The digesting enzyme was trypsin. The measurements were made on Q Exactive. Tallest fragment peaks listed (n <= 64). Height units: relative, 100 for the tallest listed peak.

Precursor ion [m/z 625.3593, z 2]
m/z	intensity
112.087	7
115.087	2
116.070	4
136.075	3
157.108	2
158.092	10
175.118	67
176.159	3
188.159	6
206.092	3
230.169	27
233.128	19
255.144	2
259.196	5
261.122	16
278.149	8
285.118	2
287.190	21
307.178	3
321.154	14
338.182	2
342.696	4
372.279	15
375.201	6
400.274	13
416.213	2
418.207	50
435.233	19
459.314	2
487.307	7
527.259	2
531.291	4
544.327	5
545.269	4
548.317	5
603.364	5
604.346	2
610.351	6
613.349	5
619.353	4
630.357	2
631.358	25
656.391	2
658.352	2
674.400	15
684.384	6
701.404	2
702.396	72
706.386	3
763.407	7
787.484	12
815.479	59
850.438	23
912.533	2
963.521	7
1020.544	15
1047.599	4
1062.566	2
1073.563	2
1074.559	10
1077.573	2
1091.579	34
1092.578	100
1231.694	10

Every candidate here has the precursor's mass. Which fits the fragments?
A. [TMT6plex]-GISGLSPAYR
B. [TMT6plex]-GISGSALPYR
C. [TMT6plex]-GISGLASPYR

Pick B, [TMT6plex]-GISGSALPYR.

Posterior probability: 99%
What each peak is: 112.09 = immonium R-17, 136.08 = immonium Y, 157.11 = y1-18, 158.09 = y1-17, 175.12 = y1, 230.17 = whole tag, 233.13 = internal-PY-28, 259.20 = a1, 261.12 = internal-PY, 287.19 = b1, 321.15 = y2-17, 338.18 = y2, 372.28 = a2, 400.27 = b2, 418.21 = y3-17, 435.23 = y3, 459.31 = a3, 487.31 = b3, 531.29 = y4-17, 544.33 = b4, 548.32 = y4, 603.36 = a5, 613.35 = b5-18, 619.35 = y5, 631.36 = b5, 674.40 = a6, 684.38 = b6-18, 702.40 = b6, 706.39 = y6, 763.41 = y7, 787.48 = a7, 815.48 = b7, 850.44 = y8, 912.53 = b8, 963.52 = y9